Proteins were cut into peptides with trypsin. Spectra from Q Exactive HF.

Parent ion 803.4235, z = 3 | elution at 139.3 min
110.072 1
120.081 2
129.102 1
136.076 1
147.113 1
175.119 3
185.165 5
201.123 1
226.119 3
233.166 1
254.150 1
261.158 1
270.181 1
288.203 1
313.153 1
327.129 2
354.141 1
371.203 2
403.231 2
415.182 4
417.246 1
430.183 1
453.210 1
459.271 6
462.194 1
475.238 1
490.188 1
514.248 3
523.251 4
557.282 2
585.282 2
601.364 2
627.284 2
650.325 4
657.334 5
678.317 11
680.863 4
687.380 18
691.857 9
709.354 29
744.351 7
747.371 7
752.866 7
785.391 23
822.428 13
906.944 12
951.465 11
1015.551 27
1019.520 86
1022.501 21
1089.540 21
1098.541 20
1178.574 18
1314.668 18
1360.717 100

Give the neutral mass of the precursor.
Applying (m/z − 1.00728) × 3 yields 2407.249 Da.

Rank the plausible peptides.
VLGTPQVSEHPQLAELPHWNR
Confidence: confident, 99%

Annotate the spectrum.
{"175.119": "y1", "475.238": "y3", "709.354": "y5", "822.428": "y6", "951.465": "y7", "1022.501": "y8", "1360.717": "y11", "680.863": "y11++", "906.944": "y15++", "1019.520": "y17++", "1098.541": "y19++", "270.181": "b3", "1089.540": "y19-H2O++", "785.391": "b15-NH3++", "185.165": "a2", "226.119": "internal PQ", "354.141": "internal SEH", "453.210": "internal VSEH", "678.317": "internal PQVSEH", "110.072": "H immonium"}

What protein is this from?
Cyclin-dependent kinase 2 homolog (BN1205_071520, A0A0F7V6V4, Toxoplasma gondii), residues 216 to 236.

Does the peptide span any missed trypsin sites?
Missed sites: 0.

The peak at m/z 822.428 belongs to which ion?
mz=822.428; ion=y6; description=the last 6 residues (LPHWNR), charge 1+